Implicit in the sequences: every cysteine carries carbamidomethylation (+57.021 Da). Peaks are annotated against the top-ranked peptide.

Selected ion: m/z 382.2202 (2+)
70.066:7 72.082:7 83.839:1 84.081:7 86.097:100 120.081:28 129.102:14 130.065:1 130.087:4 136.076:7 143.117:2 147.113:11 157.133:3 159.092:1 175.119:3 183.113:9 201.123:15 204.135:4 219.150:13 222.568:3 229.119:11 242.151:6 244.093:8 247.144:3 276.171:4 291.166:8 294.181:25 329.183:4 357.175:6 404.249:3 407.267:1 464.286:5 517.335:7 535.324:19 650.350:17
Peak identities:
y1 +K: 147.113
y2 +F: 294.181
y3 +I: 407.267
y4 +G: 464.286
y5 +A: 535.324
y6 +D: 650.350
b2 +LD: 229.119
b4 +AG: 357.175
y1-H2O: 129.102
y1-NH3: 130.087
y2-H2O: 276.171
a2: 201.123
a4: 329.183
int. AGI: 242.151
int. DAG: 244.093
imm(K-NH3): 84.081
imm(L/I): 86.097
imm(F): 120.081
Sequence: LDAGIFK (prob. 0.99)
Explained intensity: 78%; Backbone bonds with an ion: 6 of 6; Protein match: YCII-related domain-containing protein (BJF96_g2628, A0A2J8DCP0); Residues: 66-72; Order not shown by the fragments: none

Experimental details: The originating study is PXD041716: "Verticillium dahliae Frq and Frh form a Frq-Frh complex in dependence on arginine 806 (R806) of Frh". The origin of the sample is Verticillium dahliae JR2. Sample details: strain: JR2; material: mycelium; medium: simulated xylem medium; time: 2 days; extract: GFP pull-down eluate. Protein digestion was performed with trypsin. Spectra from Q Exactive HF. Fragments with a clear isotope pattern were recalculated as singly charged ions.